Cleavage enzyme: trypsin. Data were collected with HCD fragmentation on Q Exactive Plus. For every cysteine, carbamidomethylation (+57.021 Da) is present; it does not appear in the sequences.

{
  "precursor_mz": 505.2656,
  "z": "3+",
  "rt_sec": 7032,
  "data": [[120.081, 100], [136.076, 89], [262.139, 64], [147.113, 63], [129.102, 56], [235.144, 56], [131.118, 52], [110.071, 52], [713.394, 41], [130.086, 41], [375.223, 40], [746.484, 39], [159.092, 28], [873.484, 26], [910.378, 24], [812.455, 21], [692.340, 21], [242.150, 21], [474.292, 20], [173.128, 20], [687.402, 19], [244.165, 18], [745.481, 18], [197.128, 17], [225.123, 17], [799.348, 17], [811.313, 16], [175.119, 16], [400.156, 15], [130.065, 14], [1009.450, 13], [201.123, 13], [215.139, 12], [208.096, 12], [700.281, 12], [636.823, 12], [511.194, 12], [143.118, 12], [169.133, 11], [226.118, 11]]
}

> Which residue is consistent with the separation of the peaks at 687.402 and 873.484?
A difference of 186.082 is observed; it matches tryptophan (W), residue mass 186.079.

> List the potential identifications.
LQFDHWNVVLDK
Estimated probability: 99%
Close rivals: none close

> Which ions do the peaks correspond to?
{"110.07": "imm H", "120.08": "imm F", "129.10": "y1-18", "130.09": "y1-17", "147.11": "y1", "159.09": "imm W", "225.12": "b2-17", "242.15": "b2", "262.14": "y2", "375.22": "y3", "474.29": "y4", "636.82": "y10^2+", "687.40": "y6", "692.34": "y11-17^2+", "873.48": "y7"}

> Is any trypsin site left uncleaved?
No missed sites.

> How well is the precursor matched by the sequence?
Expected m/z 505.2648; deviation +1.6 ppm.